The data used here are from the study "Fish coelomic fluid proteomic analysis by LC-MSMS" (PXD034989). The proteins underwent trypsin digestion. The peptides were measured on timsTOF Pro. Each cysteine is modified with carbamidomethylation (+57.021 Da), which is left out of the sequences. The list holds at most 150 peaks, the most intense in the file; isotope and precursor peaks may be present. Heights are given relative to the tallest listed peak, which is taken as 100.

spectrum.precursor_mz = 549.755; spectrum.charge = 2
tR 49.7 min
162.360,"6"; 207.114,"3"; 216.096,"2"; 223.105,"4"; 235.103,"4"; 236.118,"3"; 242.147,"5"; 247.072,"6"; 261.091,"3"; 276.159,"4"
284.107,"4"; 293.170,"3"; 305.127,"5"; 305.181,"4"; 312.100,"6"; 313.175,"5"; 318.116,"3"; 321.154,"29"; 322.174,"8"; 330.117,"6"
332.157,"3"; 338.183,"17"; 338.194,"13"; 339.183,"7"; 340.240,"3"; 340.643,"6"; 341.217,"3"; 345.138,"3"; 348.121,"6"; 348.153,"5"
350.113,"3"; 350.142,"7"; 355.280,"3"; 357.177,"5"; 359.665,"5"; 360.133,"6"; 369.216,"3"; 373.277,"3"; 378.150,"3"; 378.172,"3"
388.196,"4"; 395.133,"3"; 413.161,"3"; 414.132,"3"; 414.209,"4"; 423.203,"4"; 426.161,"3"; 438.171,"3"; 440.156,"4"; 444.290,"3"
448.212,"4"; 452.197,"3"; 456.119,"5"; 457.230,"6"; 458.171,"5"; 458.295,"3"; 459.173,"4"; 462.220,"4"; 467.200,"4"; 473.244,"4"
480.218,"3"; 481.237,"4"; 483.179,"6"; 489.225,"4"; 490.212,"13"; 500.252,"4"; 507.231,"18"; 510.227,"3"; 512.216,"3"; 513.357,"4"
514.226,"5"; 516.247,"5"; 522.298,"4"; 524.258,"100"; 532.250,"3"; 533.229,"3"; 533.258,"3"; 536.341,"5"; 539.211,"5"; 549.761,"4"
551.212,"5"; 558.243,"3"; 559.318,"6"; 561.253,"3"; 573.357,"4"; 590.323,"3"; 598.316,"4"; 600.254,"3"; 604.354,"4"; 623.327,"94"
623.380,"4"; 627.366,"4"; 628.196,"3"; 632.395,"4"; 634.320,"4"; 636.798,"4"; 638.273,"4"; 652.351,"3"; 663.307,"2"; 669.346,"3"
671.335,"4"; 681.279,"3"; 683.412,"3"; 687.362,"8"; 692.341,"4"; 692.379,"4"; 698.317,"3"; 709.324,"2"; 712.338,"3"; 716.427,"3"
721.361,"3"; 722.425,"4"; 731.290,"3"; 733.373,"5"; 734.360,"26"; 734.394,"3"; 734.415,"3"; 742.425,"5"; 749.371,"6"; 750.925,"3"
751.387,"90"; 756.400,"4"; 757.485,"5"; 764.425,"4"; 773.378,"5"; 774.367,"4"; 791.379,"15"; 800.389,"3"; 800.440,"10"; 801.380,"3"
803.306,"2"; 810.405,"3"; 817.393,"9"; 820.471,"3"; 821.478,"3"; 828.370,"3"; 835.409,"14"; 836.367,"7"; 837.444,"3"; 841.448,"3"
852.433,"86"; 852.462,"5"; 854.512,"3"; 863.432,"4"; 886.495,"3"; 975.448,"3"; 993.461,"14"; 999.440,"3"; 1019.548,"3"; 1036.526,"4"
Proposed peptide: DMTQVWYR
Posterior probability: 0.99
PTMs: none
Chemical formula: C49H71N13O14S
Intensity explained: 47%
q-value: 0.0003
Residues the ladder does not order: D1-M2, Y7-R8
Peak identities:
247.072: b2+
321.154: y2-NH3+
338.183: y2+
339.183: y2+ M+1
348.121: b3+
414.209: internal QVW
458.171: b4-H2O+
507.231: y3-NH3+
524.258: y3+
623.327: y4+
734.360: y5-NH3+
751.387: y5+
835.409: y6-NH3+
852.433: y6+